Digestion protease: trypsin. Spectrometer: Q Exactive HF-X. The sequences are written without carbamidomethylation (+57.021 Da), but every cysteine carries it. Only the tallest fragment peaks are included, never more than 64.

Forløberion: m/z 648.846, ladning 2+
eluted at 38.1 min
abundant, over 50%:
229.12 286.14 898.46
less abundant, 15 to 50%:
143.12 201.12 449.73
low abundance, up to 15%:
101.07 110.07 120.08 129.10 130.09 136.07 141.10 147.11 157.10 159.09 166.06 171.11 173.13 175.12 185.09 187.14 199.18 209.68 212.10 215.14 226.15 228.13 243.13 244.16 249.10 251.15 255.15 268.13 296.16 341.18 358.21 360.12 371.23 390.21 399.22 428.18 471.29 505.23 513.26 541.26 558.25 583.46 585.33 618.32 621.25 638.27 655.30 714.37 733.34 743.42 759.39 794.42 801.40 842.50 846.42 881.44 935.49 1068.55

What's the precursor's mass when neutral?
Subtract 1.00728 from the m/z and multiply the result by 2: 1295.677 Da.

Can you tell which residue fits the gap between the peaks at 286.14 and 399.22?
The two peaks differ by 113.08; this matches leucine or isoleucine (L/I), residue mass 113.08.

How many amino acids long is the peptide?
Residue count: 12.

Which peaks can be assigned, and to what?
y1 at 147.11 | y2 at 244.16 | y3 at 358.21 | y4 at 471.29 | y5 at 585.33 | y6 at 714.37 | y7 at 801.40 | y8 at 898.46 | y8^2 at 449.73 | y10 at 1068.55 | b2 at 229.12 | b3 at 286.14 | b4 at 399.22 | y1-H2O at 129.10 | y1-NH3 at 130.09 | y2-H2O at 226.15 | y3-NH3 at 341.18 | y8-NH3 at 881.44 | b3-H2O at 268.13 | a2 at 201.12 | a4 at 371.23 | int. LG-CO at 143.12 | int. PS-CO at 157.10 | int. LG at 171.11 | int. PS at 185.09 | int. NP at 212.10 | int. NI at 228.13 | int. PSEN at 428.18 | int. PSENI at 541.26 | int. PSENIN at 655.30

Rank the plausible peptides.
DLGIPSENINPK
Confidence in the match: 99%

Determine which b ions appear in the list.
b2, b3 and b4.

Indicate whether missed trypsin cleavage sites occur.
Zero.

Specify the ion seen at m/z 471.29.
Identity of m/z 471.29: y4 - the last 4 residues (INPK), charge 1+.